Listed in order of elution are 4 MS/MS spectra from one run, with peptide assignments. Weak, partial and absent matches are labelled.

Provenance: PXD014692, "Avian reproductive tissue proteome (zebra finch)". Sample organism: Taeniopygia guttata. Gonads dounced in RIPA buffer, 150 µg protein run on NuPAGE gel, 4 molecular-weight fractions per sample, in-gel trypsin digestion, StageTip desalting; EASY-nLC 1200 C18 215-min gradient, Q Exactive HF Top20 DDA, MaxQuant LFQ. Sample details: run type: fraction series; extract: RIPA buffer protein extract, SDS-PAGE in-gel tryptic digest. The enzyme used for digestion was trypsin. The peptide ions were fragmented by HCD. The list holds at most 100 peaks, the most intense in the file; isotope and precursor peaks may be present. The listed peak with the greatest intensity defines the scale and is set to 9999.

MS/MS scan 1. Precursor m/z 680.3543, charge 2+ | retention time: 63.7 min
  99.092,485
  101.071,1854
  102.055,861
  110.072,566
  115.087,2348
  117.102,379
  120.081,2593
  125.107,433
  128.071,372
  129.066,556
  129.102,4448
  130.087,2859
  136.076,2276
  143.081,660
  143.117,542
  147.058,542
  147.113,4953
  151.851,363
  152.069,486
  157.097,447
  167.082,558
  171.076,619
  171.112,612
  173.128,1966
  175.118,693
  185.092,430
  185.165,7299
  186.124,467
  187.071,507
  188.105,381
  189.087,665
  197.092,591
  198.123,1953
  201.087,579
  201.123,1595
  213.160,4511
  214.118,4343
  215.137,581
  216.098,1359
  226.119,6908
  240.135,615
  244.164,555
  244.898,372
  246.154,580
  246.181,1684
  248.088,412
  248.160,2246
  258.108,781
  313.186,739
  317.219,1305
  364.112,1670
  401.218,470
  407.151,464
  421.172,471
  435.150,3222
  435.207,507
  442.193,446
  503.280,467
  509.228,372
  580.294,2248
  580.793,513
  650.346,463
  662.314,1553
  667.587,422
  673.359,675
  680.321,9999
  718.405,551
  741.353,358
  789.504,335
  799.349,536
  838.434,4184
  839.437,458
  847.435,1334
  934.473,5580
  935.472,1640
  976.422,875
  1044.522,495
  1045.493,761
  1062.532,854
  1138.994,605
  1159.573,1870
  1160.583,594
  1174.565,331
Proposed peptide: LSPQSEDLEITK
Reliability: very high, 99%
Precursor mass error: +0.8 ppm
Explained intensity: 32%
Cleavages seen: 7 of 11
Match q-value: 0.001
Residues whose order the peaks leave open: L1-S2, D7-I10
Marked peaks:
  101.071 imm(Q)
  102.055 imm(E)
  129.102 y1-H2O
  130.087 y1-NH3
  147.113 y1
  173.128 a2
  201.123 b2
  248.160 y2
  442.193 internal-PQSE
  580.294 y10++
  580.793 y10++ isotope
  718.405 y6
  847.435 y7
  934.473 y8
  935.472 y8 isotope
  1044.522 y9-H2O
  1045.493 y9-NH3
  1062.532 y9
  1159.573 y10
  1160.583 y10 isotope

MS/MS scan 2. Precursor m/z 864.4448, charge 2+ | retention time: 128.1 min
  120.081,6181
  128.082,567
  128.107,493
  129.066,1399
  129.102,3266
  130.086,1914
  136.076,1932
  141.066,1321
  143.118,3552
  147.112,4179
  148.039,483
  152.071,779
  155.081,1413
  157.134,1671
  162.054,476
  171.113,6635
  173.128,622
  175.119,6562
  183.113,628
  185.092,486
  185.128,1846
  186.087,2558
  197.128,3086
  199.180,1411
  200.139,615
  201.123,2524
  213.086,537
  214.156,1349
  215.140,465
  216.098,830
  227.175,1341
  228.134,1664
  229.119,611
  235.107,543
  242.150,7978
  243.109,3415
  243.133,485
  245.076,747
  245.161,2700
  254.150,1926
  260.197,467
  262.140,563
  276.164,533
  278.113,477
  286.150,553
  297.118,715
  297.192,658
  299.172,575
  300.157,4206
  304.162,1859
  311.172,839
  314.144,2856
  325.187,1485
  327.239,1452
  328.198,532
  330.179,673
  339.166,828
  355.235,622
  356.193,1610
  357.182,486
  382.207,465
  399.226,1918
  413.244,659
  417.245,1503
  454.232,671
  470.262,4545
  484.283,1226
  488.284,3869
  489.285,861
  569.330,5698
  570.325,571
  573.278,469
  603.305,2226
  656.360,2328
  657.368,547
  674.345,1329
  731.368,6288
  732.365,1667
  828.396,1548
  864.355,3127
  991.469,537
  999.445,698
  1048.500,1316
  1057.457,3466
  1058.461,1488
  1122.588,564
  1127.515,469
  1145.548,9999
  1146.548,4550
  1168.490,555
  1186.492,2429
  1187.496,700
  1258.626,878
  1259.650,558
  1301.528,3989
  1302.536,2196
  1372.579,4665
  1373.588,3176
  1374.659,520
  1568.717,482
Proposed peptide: AVAIDLPGYGDSPPVEK
Reliability: very high, 99%
Precursor mass error: -1.6 ppm
Explained intensity: 39%
Cleavages seen: 11 of 16
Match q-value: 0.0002
Residues whose order the peaks leave open: A1-V2, G10-D11, P13-E16
Marked peaks:
  129.102 y1-H2O
  130.086 y1-NH3
  136.076 imm(Y)
  143.118 a2
  147.112 y1
  171.113 b2
  214.156 a3
  242.150 b3
  278.113 internal-GYG
  300.157 internal-AID
  327.239 a4
  355.235 b4
  399.226 internal-VAID
  470.262 b5
  569.330 y5
  573.278 y11++
  656.360 y6
  657.368 y6 isotope
  828.396 y8
  991.469 y9
  1048.500 y10
  1127.515 y11-H2O
  1145.548 y11
  1146.548 y11 isotope
  1258.626 y12

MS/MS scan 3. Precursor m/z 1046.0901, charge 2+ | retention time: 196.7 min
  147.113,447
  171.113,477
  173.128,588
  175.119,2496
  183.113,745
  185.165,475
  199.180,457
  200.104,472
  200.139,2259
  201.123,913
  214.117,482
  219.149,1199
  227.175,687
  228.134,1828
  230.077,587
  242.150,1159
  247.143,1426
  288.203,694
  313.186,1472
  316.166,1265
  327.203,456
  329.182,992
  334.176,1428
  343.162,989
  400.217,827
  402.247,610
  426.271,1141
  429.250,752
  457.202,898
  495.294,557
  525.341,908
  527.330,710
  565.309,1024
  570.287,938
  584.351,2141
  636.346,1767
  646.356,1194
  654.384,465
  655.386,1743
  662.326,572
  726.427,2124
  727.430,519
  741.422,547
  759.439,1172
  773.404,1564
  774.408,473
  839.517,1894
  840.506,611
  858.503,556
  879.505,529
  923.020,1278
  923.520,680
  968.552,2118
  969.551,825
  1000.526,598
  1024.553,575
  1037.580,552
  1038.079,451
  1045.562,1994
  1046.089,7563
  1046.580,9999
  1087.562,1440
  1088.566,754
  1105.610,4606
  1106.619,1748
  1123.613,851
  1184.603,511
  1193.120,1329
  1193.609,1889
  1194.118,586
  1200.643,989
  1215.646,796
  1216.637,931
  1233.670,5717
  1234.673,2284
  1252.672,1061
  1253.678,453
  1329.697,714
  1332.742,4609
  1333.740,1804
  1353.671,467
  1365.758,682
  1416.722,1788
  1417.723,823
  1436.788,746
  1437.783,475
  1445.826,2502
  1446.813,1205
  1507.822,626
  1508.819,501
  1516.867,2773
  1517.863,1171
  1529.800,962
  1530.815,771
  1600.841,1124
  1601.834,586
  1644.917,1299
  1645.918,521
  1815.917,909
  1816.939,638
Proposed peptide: FVSLQALVQHELAAGPAALR
Reliability: very high, 99%
Precursor mass error: +1.0 ppm
Explained intensity: 63%
Cleavages seen: 16 of 19
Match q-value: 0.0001
Residues whose order the peaks leave open: F1-V2, P16-A18
Marked peaks:
  173.128 internal-SL-CO
  175.119 y1
  183.113 internal-SL-H2O
  200.104 internal-QA
  200.139 internal-VQ-CO
  201.123 internal-SL
  219.149 a2
  228.134 internal-VQ
  242.150 internal-LQ
  247.143 b2
  288.203 y2
  313.186 internal-LQA
  316.166 b3-H2O
  329.182 internal-SLQ
  334.176 b3
  400.217 internal-SLQA
  426.271 internal-LQAL
  429.250 b4-H2O
  527.330 y5
  584.351 y6
  646.356 b6
  655.386 y7
  726.427 y8
  727.430 y8 isotope
  759.439 b7
  839.517 y9
  840.506 b8-H2O
  858.503 b8
  879.505 y17++
  923.020 y18++
  923.520 y18++ isotope
  968.552 y10
  969.551 y10 isotope
  1037.580 p-NH3++
  1038.079 p-NH3++ isotope
  1046.089 p++
  1105.610 y11
  1106.619 y11 isotope
  1216.637 y12-NH3
  1233.670 y12
  1234.673 y12 isotope
  1252.672 b11
  1253.678 b11 isotope
  1332.742 y13
  1333.740 y13 isotope
  1365.758 b12
  1436.788 b13
  1437.783 b13 isotope
  1445.826 y14
  1507.822 b14
  1508.819 b14 isotope
  1516.867 y15
  1517.863 y15 isotope
  1644.917 y16
  1645.918 y16 isotope

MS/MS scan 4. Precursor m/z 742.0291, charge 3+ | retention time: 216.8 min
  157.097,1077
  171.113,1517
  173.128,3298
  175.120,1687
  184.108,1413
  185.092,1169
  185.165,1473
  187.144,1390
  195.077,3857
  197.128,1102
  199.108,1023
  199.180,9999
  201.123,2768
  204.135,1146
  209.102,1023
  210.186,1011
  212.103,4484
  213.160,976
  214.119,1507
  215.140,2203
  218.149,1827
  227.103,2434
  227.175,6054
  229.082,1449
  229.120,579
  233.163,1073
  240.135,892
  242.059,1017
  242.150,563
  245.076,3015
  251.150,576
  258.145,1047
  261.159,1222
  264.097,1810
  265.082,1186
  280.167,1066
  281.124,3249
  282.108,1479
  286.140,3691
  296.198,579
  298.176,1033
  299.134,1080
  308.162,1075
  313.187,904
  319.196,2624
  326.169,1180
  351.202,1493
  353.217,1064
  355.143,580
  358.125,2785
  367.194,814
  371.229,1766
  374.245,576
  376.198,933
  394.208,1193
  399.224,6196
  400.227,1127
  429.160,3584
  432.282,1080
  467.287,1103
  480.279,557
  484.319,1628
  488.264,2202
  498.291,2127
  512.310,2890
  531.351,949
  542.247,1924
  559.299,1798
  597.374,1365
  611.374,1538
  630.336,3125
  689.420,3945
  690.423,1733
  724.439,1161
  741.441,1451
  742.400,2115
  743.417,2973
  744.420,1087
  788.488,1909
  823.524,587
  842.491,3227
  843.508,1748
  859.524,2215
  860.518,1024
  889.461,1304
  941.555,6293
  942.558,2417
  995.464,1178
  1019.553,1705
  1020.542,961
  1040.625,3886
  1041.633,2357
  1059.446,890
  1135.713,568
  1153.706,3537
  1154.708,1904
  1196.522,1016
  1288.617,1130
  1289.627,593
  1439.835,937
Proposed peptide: (ac)-ADEALFLLLHSEMVAGM(ox)YR
Reliability: low, 60%
Alternative assignments: (ac)-ADEALFLLLHSEM(ox)VAGMYR (very low, 30%)
Positional isomers that this scan does not fully resolve.
Marked peaks, taking the likeliest candidate:
  175.120 y1
  229.082 b2
  358.125 b3
  429.160 b4
  542.247 b5
  889.461 y15-H2O++
  995.464 y9-CH4SO
  1196.522 y10